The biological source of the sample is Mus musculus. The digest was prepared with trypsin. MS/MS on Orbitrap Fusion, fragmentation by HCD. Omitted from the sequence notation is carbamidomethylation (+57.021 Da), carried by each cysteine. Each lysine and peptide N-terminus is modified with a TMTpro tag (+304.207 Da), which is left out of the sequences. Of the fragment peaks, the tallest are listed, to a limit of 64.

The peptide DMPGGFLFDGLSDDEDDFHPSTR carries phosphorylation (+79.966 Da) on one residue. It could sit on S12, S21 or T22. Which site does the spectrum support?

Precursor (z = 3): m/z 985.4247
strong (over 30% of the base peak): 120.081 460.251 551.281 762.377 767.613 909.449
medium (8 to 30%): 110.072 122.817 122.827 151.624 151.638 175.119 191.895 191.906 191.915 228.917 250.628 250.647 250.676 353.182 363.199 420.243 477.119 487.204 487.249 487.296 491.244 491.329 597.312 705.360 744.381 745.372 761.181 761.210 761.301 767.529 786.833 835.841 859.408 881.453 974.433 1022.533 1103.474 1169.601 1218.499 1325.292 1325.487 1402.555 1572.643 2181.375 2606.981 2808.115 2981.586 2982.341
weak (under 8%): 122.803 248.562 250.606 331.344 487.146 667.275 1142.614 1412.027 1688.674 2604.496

The site is S12, that is, DMPGGFLFDGLS(ph)DDEDDFHPSTR. When tested against y4 at 460.251, y5 at 597.312 and y7 at 859.408, the placement at S12 holds and the placement at S21 does not. Checked against y4 at 460.251, y5 at 597.312 and y7 at 859.408: S12 fits, no fit for T22.

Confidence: 99%
Peak annotations: 110.072: H immonium; 120.081: F immonium; 175.119: y1; 363.199: y3; 420.243: b1; 460.251: y4; 551.281: b2; 597.312: y5; 667.275: y11++; 705.360: b4; 744.381: y6; 762.377: b5; 786.833: y14-H3PO4++; 859.408: y7; 881.453: a6; 909.449: b6; 974.433: y8; 1022.533: b7; 1103.474: y9; 1169.601: b8; 1218.499: y10; 1402.555: y12-H3PO4; 1572.643: y14-H3PO4